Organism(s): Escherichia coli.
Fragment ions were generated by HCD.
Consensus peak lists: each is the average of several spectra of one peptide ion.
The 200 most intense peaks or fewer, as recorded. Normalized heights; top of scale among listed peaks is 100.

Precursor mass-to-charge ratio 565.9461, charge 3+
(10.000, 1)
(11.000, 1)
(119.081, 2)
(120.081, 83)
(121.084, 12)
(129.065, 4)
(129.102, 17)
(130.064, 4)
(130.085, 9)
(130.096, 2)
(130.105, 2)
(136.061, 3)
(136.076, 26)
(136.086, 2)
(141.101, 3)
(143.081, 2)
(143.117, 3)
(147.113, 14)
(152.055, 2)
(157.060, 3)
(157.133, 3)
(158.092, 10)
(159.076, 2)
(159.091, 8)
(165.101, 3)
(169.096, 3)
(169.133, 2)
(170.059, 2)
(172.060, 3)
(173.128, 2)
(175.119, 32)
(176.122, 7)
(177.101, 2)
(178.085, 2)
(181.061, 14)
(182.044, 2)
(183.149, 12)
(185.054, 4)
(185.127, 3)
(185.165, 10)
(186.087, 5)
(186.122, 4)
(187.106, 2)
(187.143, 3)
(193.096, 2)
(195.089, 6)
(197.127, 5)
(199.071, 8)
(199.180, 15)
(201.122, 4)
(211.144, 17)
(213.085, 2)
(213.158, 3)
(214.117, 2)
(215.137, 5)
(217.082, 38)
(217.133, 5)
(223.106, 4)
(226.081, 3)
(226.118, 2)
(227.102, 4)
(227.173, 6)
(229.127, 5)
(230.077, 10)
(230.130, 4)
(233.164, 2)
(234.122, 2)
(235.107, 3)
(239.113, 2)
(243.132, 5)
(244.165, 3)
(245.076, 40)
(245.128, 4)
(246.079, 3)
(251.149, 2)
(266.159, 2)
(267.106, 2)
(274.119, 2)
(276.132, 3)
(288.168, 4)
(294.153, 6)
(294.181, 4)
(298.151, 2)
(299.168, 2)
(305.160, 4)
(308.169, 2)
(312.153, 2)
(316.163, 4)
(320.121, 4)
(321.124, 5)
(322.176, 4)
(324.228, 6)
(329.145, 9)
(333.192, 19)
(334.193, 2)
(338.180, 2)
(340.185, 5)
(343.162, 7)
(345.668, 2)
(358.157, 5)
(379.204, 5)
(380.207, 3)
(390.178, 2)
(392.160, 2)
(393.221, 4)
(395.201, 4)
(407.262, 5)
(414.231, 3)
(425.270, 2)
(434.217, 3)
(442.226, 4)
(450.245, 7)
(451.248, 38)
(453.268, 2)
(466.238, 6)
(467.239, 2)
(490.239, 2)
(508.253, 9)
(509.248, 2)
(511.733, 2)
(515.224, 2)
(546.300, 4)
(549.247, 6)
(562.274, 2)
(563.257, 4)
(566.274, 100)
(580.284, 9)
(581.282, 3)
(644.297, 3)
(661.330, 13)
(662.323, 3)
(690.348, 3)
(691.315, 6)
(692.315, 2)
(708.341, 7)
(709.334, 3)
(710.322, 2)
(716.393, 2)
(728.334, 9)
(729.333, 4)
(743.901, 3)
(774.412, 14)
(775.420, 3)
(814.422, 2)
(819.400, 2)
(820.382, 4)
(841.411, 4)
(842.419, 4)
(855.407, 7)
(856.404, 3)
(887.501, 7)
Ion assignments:
y1: 175.12
y2: 338.18
y3: 395.20
y4: 466.24
y5: 580.28
y6: 708.34
y7: 855.41
b2: 195.09
b3: 294.15
b4: 393.22
b5: 508.25
b7: 728.33
b8: 841.41
y1-NH3: 158.09
y5-NH3: 563.26
y6-NH3: 691.32
b5-H2O: 490.24
b7-H2O: 710.32
a3: 266.16
internal FQN: 390.18
Imm-F: 120.08
Imm-Y: 136.08
Imm-F 13C: 121.08
y1 13C: 176.12
y4 13C: 467.24
b5 13C: 509.25
y5 13C: 581.28
y6-NH3 13C: 692.32
y6 13C: 709.33
b7 13C: 729.33
b8 13C: 842.42
y7 13C: 856.40
Top hit: HGVVDYGLFQNAGYR 99%
Modified residues: none
Chemical formula: C77H110N22O22
Intensity explained: 28%
Residues the ladder does not order: H1-G2, Y6-G7